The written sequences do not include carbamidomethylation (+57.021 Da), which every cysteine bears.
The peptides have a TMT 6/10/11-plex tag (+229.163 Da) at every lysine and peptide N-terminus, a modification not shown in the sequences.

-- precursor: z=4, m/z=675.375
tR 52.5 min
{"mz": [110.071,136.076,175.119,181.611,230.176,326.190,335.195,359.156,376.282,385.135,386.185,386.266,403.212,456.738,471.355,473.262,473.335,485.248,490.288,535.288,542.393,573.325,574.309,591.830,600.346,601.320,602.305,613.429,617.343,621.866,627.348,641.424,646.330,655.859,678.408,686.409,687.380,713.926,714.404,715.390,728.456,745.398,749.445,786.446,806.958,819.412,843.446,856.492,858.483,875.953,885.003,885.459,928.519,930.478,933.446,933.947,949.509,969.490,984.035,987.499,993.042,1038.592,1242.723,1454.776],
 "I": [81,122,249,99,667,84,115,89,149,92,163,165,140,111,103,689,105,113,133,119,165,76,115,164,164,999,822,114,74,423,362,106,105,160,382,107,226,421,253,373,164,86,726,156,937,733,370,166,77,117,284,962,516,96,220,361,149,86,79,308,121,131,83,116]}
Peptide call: AGDQIQ[Deamidated]SGVDAAIKPGNTLPMR (70%); AGDQ[Deamidated]IQSGVDAAIKPGNTLPMR (25%)
Measured neutral mass: 2697.471 Da
Identified fragments (best match):
601.320: b4
885.459: y8
806.958: y13^2+
749.445: y12^2+
473.262: b3
928.519: y16^2+
621.866: y9^2+
713.926: y11^2+
678.408: y10^2+
843.446: b6
987.499: b8
885.003: y15^2+
714.404: b5
175.119: y1
856.492: y14^2+
386.185: y3-NH3
403.212: y3
993.042: y17^2+
613.429: AAIK internal
686.409: a5
930.478: b7
359.156: SGVD internal
969.490: b8-H2O
1242.723: y9
984.035: y17-H2O^2+
573.325: a4
617.343: y5

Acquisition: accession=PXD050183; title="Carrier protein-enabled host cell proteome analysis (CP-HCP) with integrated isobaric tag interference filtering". This sample is of Escherichia coli origin. Experimental condition: strain: DH5-alpha; material: cell lysate digest; medium: LB broth. Enzymatic digestion was performed using trypsin. The fragmentation method was HCD, and the measurements were made on Orbitrap Fusion.